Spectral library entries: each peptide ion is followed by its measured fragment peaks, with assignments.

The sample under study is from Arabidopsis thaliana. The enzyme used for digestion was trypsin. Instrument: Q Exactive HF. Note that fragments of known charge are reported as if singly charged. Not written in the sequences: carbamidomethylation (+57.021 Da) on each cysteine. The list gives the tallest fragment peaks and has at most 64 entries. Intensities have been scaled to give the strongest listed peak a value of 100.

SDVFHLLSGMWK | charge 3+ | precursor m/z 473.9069
102.055(11)
103.039(21)
110.072(30) (imm H)
115.050(16)
120.081(56) (imm F)
129.102(16) (y1-H2O)
130.086(12) (y1-NH3)
131.081(12)
133.086(16)
147.065(7)
147.113(20) (y1)
157.061(58)
159.092(42) (imm W)
175.071(46) (a2)
175.119(24)
185.164(18)
187.108(10)
203.066(41) (b2)
219.149(10)
223.155(6) (internal HL-CO)
251.150(11) (internal HL)
257.139(7) (internal FH-CO)
264.208(6)
268.106(7)
285.135(34) (internal FH)
322.187(28)
333.192(38) (y2)
372.222(10)
373.224(22)
384.203(28) (internal VFH)
398.221(14) (internal FHL)
469.254(47)
497.284(6) (internal VFHL)
499.226(12)
521.255(10) (y4)
556.242(6)
559.795(32) (y9++)
560.312(8)
580.287(16)
586.260(9) (b5)
593.251(7)
598.300(30)
600.773(8)
608.284(34) (y5)
721.372(42) (y6)
784.437(7)
834.454(54) (y7)
951.348(5)
971.514(100) (y8)
972.503(9)
1064.428(13)
1085.462(17)
1149.456(15)
1175.462(12)
1193.481(6)
1217.650(21) (y10)
1220.523(8)
1246.557(7)
1264.542(12)
1332.672(24) (y11)
1420.610(11)
1613.678(13)
1677.657(6)
1713.759(7)
Est. probability: 0.99

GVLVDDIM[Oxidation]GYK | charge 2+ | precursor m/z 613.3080
86.097(100) (imm L/I)
101.071(14)
102.055(9)
110.072(28)
120.081(29)
129.102(51) (a2)
130.086(10) (y1-NH3)
136.076(24) (imm Y)
143.118(7)
147.113(22) (y1)
157.097(18) (b2)
157.133(6)
159.092(11)
166.061(17)
173.128(30)
175.119(16)
183.150(8)
185.165(31)
187.144(18)
197.128(9)
199.180(16)
201.124(15)
207.112(6)
213.160(12)
215.139(20)
219.149(9)
225.159(7)
227.176(9)
235.109(6)
239.081(10)
243.134(7)
244.165(25)
251.150(6)
258.145(9)
270.181(28) (b3)
279.145(22)
367.198(6) (y3)
432.715(8)
558.326(12)
585.361(13)
604.795(13) (parent-NH3++)
606.299(6)
708.368(7)
735.344(8)
742.341(6) (y6)
793.374(13) (y7-CH4SO)
798.465(10)
834.415(18)
857.372(27) (y7)
858.364(10)
868.423(6)
892.446(9) (y8-CH4SO)
947.494(13)
956.437(16) (y8)
984.567(8)
1010.516(6)
1023.516(7)
1055.509(7)
1069.532(11) (y9)
1080.459(7)
1097.492(22)
1120.585(9)
1206.615(23)
1225.590(71)
Est. probability: 0.99

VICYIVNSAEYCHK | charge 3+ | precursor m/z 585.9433
129.102(21) (y1-H2O)
130.086(10) (y1-NH3)
133.043(19) (imm C(cam))
136.076(36) (imm Y)
147.113(17) (y1)
155.081(12)
175.119(10)
185.165(100) (a2)
213.160(27) (b2)
214.119(5) (internal VN)
215.139(16)
233.091(5)
243.133(5)
249.159(17) (internal YI-CO)
274.122(8) (internal IC)
277.154(15) (internal YI)
284.171(14) (y2)
296.106(59) (internal CY-CO)
324.101(63) (internal CY)
373.189(12) (b3)
379.197(14)
409.190(10)
437.185(53) (internal ICY)
444.202(12) (y3)
450.271(10)
464.233(7)
478.268(6)
490.919(7)
504.708(6) (y8++)
536.252(17) (b4)
543.327(7)
554.249(10) (y9++)
563.279(5)
578.270(19)
607.265(22) (y4)
649.342(6) (b5)
658.356(5)
677.340(32)
713.419(5)
718.305(6)
736.305(23) (y5)
795.410(10)
807.343(20) (y6)
833.428(15)
841.420(6)
894.374(25) (y7)
927.455(9)
928.472(6)
946.516(5)
958.462(7)
991.376(7)
1008.420(57) (y8)
1090.464(8) (y9-NH3)
1107.488(57) (y9)
1126.541(7)
1151.573(38)
1170.586(95)
1220.571(33) (y10)
1383.647(15) (y11)
1495.781(6)
1526.654(10)
1543.661(25) (y12)
1589.832(9)
1650.864(12)
Est. probability: 0.99